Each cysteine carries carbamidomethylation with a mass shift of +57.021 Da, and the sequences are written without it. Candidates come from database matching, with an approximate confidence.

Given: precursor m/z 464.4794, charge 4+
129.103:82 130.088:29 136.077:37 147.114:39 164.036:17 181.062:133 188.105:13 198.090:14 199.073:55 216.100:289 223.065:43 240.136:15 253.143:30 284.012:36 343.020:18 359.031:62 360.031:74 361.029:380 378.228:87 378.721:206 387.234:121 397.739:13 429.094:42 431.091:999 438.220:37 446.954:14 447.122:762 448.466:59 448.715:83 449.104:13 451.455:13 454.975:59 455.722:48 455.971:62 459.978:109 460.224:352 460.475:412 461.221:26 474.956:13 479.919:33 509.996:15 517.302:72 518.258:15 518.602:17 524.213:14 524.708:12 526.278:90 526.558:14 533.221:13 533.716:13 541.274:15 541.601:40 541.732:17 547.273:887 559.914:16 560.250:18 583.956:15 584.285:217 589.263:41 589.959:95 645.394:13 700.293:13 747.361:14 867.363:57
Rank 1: SQSDRTEYN[+0.9840]QKLQEK (0.95)
Mods: deamidation on N9
Chemical formula: C76H123N23O31
Theoretical neutral mass: 1853.8755 Da
Precursor mass error: +7.0 ppm
Taxon: Homo sapiens
Observed mass: 1853.888 Da
Assigned peaks: 147.114 y1, 517.302 y4, 645.394 y5, 387.234 y6++, 526.278 y8++, 479.919 y11+++, 518.258 y12+++, 547.273 y13+++, 589.959 y14+++, 216.100 b2, 541.732 b9++, 129.103 y1-H2O, 130.088 y1-NH3, 378.228 y6-H2O++, 378.721 y6-NH3++, 198.090 b2-H2O, 199.073 b2-NH3, 188.105 a2, 459.978 parent-H2O++++, 460.224 parent-NH3++++, 136.077 immonium Y, 460.475 parent-NH3++++ isotope

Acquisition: Species: Homo sapiens. Proteolysis was carried out with trypsin. Ions fragmented via HCD.